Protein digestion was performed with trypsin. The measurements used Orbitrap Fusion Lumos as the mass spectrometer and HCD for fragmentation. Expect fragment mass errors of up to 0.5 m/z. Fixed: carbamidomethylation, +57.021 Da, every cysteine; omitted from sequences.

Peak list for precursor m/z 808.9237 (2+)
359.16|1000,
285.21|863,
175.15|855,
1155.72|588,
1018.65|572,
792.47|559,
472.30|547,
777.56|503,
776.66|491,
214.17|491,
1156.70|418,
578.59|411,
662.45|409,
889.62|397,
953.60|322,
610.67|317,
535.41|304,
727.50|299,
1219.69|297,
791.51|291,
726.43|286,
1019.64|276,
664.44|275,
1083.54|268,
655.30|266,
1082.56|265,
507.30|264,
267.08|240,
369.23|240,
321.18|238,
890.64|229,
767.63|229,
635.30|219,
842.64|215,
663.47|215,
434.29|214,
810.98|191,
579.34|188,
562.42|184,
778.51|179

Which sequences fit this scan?
VNALHELNPM(ox)LGHR, almost certain, 99%

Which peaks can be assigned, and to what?
285.21 b3, 175.15 y1, 777.56 b7, 214.17 b2, 953.60 y8, 610.67 y10^2+, 535.41 b5, 1219.69 y10, 726.43 y6, 664.44 b6, 1082.56 y9, 507.30 a5, 267.08 b3-H2O, 369.23 y3, 778.51 b7 iso1

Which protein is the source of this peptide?
Pyruvate, phosphate dikinase (Tb11.02.4150, Q385E1), residues 678 to 691.

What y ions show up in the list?
y1, y3, y6, y8, y9 and y10.

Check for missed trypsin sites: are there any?
No, none.

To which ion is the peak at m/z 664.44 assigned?
Ion: b6. m/z: 664.44. Corresponds to the first 6 residues (VNALHE), charge 1+.